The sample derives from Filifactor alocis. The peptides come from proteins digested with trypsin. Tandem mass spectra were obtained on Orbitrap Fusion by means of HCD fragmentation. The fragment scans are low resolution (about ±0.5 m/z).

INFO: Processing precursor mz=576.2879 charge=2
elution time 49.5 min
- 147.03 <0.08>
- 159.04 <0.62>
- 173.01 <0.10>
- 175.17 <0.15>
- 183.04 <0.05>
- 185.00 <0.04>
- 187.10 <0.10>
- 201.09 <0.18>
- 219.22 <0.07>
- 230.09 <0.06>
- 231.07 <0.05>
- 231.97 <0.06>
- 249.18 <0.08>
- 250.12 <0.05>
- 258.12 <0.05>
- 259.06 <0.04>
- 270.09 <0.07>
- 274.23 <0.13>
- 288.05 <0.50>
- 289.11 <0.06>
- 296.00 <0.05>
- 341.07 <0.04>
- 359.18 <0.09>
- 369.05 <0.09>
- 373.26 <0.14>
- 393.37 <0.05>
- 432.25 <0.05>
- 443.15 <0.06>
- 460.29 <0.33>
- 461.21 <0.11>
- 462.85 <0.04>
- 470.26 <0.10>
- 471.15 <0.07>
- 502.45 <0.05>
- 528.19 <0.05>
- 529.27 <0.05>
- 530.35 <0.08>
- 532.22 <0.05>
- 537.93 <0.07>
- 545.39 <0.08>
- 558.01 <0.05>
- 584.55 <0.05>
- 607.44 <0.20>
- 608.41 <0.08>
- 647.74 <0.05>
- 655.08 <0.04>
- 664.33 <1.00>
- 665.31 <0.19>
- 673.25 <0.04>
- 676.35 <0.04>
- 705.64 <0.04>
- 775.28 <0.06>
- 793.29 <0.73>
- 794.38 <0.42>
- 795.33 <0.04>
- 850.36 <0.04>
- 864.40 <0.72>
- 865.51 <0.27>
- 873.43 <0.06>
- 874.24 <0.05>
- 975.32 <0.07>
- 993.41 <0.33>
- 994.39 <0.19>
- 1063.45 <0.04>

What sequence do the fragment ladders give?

Converting the precursor at m/z 576.2879 (2+) to neutral mass gives 1150.561 Da.

y fragments, read from the C-terminus, starting with one water and one proton (19.018):
y1 175.17: +156.15 = R
y2 274.23: +99.06 = V
y3 373.26: +99.03 = V
y4 460.29: +87.03 = S
y5 607.44: +147.15 = F
y6 664.33: +56.89 = G
y7 793.29: +128.96 = E
y8 864.40: +71.11 = A
y9 993.41: +129.01 = E
Subtracting the last y ion from MH+: 158.16 = a mass that would fit A + S, or G + T

Here is the b series, read from the N-terminus and starting from a proton (1.007):
b2 159.04: +158.03 = a mass that would fit A + S, or G + T
b3 288.05: +129.01 = E
b4 359.18: +71.13 = A

So far the sequence reads <gap 158.03>EAEGFSVVR, with masses in place of the unread parts.

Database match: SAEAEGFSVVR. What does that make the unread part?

158.03 Da is SA, whose residues add up to 158.069.
Peptide mass: 1150.562 Da (calculated).

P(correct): 0.99
Fragment ions:
b2+ 159.04
y1+ 175.17
b3-H2O+ 270.09
y2+ 274.23
b3+ 288.05
b4-H2O+ 341.07
b4+ 359.18
y3+ 373.26
y4-NH3+ 443.15
y4+ 460.29
y4+ 13C 461.21
b5-H2O+ 470.26
y5+ 607.44
y5+ 13C 608.41
y6+ 664.33
y6+ 13C 665.31
y7+ 793.29
y7+ 13C 794.38
a9+ 850.36
y8+ 864.40
y8+ 13C 865.51
y9+ 993.41
y9+ 13C 994.39